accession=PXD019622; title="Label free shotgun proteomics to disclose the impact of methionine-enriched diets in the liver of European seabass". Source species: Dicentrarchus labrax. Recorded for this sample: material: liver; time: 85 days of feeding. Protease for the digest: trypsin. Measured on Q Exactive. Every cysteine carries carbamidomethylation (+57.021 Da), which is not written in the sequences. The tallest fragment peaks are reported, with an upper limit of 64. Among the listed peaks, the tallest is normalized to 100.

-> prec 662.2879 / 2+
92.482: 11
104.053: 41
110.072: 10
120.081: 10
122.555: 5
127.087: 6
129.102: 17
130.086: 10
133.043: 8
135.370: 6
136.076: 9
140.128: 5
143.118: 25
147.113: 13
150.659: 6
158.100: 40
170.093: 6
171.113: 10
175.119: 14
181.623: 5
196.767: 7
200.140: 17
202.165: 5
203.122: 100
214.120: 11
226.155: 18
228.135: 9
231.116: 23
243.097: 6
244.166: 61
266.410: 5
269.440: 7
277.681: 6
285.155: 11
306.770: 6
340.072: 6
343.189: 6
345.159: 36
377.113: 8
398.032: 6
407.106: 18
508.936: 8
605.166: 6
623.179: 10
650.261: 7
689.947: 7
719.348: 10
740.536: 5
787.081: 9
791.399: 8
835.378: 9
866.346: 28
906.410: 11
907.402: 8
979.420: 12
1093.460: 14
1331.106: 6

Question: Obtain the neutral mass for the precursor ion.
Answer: 1322.561 Da, calculated as (m/z − 1.00728) × 2.

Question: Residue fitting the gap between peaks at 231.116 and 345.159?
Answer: Between the peaks lies a gap of 114.043, matching asparagine (N), for which the residue mass is 114.043.

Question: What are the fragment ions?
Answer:
147.113 y1
244.166 y2
650.261 y5
866.346 y7
979.420 y8
1093.460 y9
231.116 b2
345.159 b3
129.102 y1-H2O
130.086 y1-NH3
226.155 y2-H2O
203.122 a2
200.140 int. NL-CO
214.120 int. VN
228.135 int. NL
377.113 int. SEC
407.106 int. CMD
104.053 M immonium
133.043 C(cam) immonium

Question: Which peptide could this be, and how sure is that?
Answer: MVNLSECMDPK
Posterior probability: 99%

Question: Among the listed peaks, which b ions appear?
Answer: b2 and b3.

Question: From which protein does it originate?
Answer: Ubiquitin-like modifier-activating enzyme ATG7 (ATG7, E6ZFB8), residues 335 to 345.